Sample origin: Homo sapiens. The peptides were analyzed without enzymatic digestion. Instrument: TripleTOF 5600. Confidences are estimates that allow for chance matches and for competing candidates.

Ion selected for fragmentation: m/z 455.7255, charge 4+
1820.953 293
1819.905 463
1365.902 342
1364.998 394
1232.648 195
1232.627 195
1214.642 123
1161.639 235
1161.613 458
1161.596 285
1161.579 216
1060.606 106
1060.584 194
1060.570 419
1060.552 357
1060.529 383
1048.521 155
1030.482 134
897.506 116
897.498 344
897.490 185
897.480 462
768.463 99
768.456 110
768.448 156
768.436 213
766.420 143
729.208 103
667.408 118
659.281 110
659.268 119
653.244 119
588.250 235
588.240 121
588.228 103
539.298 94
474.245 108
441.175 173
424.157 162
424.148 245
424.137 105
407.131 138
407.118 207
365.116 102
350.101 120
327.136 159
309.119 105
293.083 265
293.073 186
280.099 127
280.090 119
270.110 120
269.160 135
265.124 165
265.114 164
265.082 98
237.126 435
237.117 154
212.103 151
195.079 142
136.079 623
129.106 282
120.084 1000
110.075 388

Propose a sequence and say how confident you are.
NPDGGFATYETKRGGHL (99%)

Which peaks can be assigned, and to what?
b2-17 at 195.08 | b2 at 212.10 | y2 at 269.16 | internal PDG at 270.11 | b3-18 at 309.12 | b3 at 327.14 | b5-17 at 424.15 | b5 at 441.18 | y5 at 539.30 | b6 at 588.24 | b7 at 659.28 | y6 at 667.41 | y7 at 768.45 | y8 at 897.49 | y9 at 1060.55 | y10 at 1161.60 | y11-18 at 1214.64 | y11 at 1232.65

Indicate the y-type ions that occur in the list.
y2, y5, y6, y7, y8, y9, y10 and y11.